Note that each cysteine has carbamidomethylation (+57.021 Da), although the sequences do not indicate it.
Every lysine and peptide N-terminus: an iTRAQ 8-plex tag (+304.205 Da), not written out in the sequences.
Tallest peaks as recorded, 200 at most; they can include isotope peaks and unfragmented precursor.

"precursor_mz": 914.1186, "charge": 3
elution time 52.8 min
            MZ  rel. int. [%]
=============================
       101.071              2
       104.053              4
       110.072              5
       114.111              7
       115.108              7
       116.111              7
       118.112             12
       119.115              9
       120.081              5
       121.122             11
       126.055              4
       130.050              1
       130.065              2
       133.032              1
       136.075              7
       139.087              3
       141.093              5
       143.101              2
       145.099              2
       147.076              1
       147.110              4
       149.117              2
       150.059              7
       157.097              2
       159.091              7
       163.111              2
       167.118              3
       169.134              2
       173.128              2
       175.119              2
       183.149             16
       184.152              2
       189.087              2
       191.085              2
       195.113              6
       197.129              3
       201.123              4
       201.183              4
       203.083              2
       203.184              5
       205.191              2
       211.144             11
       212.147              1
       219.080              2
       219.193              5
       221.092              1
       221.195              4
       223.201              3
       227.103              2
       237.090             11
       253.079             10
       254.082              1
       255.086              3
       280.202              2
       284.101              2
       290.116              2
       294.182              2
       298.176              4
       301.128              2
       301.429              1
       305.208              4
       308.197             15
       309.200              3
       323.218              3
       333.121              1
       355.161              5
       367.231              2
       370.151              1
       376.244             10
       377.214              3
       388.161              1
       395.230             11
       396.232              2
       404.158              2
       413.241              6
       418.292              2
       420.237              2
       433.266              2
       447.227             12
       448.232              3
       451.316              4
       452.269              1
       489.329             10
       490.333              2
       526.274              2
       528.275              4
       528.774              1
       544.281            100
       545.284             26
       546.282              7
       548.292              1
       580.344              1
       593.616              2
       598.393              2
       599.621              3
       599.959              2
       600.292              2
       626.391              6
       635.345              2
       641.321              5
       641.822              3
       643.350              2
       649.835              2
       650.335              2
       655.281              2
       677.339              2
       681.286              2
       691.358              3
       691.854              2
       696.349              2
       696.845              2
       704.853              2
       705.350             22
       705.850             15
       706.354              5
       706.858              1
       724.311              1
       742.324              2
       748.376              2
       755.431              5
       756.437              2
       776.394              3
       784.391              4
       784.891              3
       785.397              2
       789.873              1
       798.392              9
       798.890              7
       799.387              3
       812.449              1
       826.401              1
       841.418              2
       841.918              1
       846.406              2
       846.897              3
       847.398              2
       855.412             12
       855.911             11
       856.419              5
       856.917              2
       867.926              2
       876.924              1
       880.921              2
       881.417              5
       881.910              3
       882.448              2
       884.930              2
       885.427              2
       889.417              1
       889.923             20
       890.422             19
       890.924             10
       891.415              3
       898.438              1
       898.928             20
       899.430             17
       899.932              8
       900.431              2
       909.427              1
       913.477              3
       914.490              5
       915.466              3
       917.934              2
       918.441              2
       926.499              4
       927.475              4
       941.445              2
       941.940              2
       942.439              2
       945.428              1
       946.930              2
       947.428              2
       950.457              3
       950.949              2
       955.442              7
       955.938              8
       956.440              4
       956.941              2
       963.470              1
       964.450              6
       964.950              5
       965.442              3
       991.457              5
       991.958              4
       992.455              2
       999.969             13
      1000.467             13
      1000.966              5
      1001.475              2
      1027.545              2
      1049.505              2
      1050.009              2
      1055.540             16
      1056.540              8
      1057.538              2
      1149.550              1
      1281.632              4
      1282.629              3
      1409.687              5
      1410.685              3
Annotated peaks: Imm-Q = 101.071, Imm-M = 104.053, Imm-H = 110.072, reporter ion = 114.111, reporter ion = 115.108, reporter ion = 116.111, reporter ion = 118.112, reporter ion = 119.115, reporter ion = 121.122, y1 = 150.059, Imm-W = 159.091, int. PP-CO = 167.118, int. VP-CO = 169.134, int. IS-CO = 173.128, int. PI-CO = 183.149, int. PI-CO M+1 = 184.152, int. PP = 195.113, int. VP = 197.129, int. IS = 201.123, int. MA = 203.083, int. PI = 211.144, int. PI M+1 = 212.147, y2-H2O = 219.080, int. EP = 227.103, y2 = 237.090, int. SMA = 290.116, int. VPP = 294.182, int. PIS = 298.176, int. WN = 301.128, int. PPI = 308.197, int. PPI M+1 = 309.200, int. NSM = 333.121, int. PEQ = 355.161, int. AVVP = 367.231, int. WNS-H2O = 370.151, b1 = 376.244, int. WNS = 388.161, int. PPIS = 395.230, int. PPIS M+1 = 396.232, int. NSMA = 404.158, y4 = 447.227, y4 M+1 = 448.232, b2 = 489.329, b2 M+1 = 490.333, y5-H2O = 526.274, b7(2+) = 528.275, b7(2+) M+1 = 528.774, y5 = 544.281, y5 M+1 = 545.284, y5 M+2 = 546.282, a3 = 598.393, b3 = 626.391, b9(2+) = 641.321, b9(2+) M+1 = 641.822, y6 = 643.350, int. PEQWN = 655.281, b10-H2O(2+) = 696.349, b10-H2O(2+) M+1 = 696.845, b10(2+) = 705.350, b10(2+) M+1 = 705.850, b10(2+) M+2 = 706.354, b10(2+) M+3 = 706.858, b4 = 755.431, b4 M+1 = 756.437, b11-NH3(2+) = 789.873, b11(2+) = 798.392, b11(2+) M+1 = 798.890, b11(2+) M+2 = 799.387, b5 = 812.449, b12-H2O(2+) = 846.406, b12-NH3(2+) = 846.897, b12-NH3(2+) M+1 = 847.398, b12(2+) = 855.412, b12(2+) M+1 = 855.911, b12(2+) M+2 = 856.419, b12(2+) M+3 = 856.917, b13-H2O(2+) = 889.923, b13-H2O(2+) M+1 = 890.422, b13-H2O(2+) M+2 = 890.924, b13(2+) = 898.928, b13(2+) M+1 = 899.430, b13(2+) M+2 = 899.932, b13(2+) M+3 = 900.431, b6 = 926.499, b14-H2O(2+) = 955.442, b14-H2O(2+) M+1 = 955.938, b14-H2O(2+) M+2 = 956.440, b14-H2O(2+) M+3 = 956.941, b14(2+) = 964.450, b14(2+) M+1 = 964.950, b15-NH3(2+) = 991.457, b15-NH3(2+) M+1 = 991.958, b15-NH3(2+) M+2 = 992.455, b15(2+) = 999.969, b15(2+) M+1 = 1000.467, b15(2+) M+2 = 1000.966, b15(2+) M+3 = 1001.475, a7 = 1027.545, b16(2+) = 1049.505, b16(2+) M+1 = 1050.009, b7 = 1055.540, b7 M+1 = 1056.540, b7 M+2 = 1057.538, b9 = 1281.632, b9 M+1 = 1282.629, b10 = 1409.687, b10 M+1 = 1410.685
Hits:
1) AIHEGNEPEQWNSMAVVPPISM, secure, 99%
Elemental formula: C113[13C]7H186N31[15N]O37S2 | Backbone bonds with an ion: 19 of 21 | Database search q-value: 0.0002 | Organism: Penaeus vannamei

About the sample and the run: The sample comes from Penaeus vannamei. Proteins were subjected to digestion with trypsin. Instrument = Q Exactive HF.